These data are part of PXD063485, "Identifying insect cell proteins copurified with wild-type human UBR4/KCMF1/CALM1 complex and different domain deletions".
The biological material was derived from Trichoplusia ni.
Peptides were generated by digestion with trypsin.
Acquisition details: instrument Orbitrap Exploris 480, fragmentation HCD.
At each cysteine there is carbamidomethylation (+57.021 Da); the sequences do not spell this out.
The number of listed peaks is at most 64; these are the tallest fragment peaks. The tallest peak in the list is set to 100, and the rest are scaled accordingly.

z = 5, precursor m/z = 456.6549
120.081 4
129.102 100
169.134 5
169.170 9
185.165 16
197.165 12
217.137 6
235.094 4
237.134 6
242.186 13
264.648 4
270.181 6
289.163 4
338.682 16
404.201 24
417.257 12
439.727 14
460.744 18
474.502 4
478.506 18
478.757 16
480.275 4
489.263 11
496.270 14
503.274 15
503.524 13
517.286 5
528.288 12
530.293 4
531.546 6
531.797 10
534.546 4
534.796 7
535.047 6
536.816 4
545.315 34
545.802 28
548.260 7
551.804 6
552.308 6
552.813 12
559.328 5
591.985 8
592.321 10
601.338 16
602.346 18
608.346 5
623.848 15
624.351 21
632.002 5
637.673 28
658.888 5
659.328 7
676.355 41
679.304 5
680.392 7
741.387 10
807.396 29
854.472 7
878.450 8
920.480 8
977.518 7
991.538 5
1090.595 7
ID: no peptide assigned
Neutral mass: 2278.238 Da